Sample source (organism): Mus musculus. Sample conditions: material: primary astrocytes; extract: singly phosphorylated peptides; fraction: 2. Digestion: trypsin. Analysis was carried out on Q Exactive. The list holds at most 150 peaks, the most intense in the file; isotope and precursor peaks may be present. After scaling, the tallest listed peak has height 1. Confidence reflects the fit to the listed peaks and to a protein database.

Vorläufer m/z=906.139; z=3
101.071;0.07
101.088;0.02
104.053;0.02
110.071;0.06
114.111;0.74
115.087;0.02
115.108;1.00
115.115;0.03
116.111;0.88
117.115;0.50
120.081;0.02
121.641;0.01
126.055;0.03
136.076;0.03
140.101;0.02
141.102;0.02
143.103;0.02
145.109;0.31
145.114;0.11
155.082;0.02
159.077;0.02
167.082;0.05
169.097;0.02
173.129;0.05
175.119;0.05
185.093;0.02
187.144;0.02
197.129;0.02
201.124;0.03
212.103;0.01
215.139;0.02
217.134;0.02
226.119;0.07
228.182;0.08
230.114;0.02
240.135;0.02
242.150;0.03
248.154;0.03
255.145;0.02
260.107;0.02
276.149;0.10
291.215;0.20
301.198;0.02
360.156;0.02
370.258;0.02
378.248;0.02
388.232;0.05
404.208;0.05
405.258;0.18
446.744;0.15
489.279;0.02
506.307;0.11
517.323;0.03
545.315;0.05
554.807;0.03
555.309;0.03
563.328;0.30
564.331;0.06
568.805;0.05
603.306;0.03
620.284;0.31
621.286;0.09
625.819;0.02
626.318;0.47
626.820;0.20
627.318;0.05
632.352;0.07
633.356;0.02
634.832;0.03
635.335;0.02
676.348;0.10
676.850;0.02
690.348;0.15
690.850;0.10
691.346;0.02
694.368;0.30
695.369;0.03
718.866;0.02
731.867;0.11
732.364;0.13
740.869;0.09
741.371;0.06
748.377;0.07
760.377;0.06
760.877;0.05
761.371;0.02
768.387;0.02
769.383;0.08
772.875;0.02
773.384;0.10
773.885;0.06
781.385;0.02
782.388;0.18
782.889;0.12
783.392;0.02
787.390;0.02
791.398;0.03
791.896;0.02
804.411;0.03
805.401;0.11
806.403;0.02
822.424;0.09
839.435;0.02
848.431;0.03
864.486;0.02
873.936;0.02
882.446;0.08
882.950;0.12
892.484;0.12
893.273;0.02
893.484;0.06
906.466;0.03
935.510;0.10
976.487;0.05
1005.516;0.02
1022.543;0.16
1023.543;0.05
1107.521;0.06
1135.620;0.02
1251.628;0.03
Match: [+144.1021]-MQTDK[+144.1021]PFDQTTISLQMGTNK[+144.1021]
Reliability: 99%
Alternative assignments: none found
Monoisotopic mass: 2715.3937 Da
Protein match: Calponin-3 (Cnn3, Q9DAW9)
Protein positions: 193-212
Protein's organism: Mus musculus
Neutral mass: 2715.395 Da
Residues whose order the peaks leave open: T3-D4, P6-F7
Explained peaks: 101.071 imm Q, 104.053 imm M, 114.111 reporter, 115.108 reporter, 115.115 reporter, 116.111 reporter, 117.115 reporter, 120.081 imm F, 145.109 whole tag, 159.077 int GT, 173.129 int IS-CO, 187.144 int TI-CO, 197.129 int TI-H2O, 201.124 int IS, 212.103 int QT-H2O, 215.139 int TI, 230.114 int QT, 242.150 int LQ, 248.154 a1, 260.107 int QM, 276.149 b1, 291.215 y1, 360.156 int PFD, 370.258 int K[+144.1021]P, 388.232 y2-NH3, 404.208 b2, 405.258 y2, 446.744 b5^2, 489.279 y3-NH3, 506.307 y3, 517.323 int K[+144.1021]PF, 545.315 y4-H2O, 563.328 y4, 564.331 y4 M+1, 568.805 b7^2, 620.284 b4, 621.286 b4 M+1, 626.318 b8^2, 626.820 b8^2 M+1, 627.318 b8^2 M+2, 632.352 int DK[+144.1021]PF, 633.356 int DK[+144.1021]PF M+1, 690.348 b9^2, 690.850 b9^2 M+1, 691.346 b9^2 M+2, 694.368 y5, 695.369 y5 M+1, 731.867 b10-H2O^2, 732.364 b10-NH3^2, 740.869 b10^2, 741.371 b10^2 M+1, 782.388 b11-H2O^2, 782.889 b11-H2O^2 M+1, 783.392 b11-H2O^2 M+2, 791.398 b11^2, 791.896 b11^2 M+1, 804.411 y6-H2O, 805.401 y6-NH3, 806.403 y6-NH3 M+1, 822.424 y6, 864.486 a5, 882.446 b13-H2O^2, 882.950 b13-H2O^2 M+1, 892.484 b5, 893.484 b5 M+1, 935.510 y7, 1005.516 y8-NH3, 1022.543 y8, 1023.543 y8 M+1, 1135.620 y9, 1251.628 b8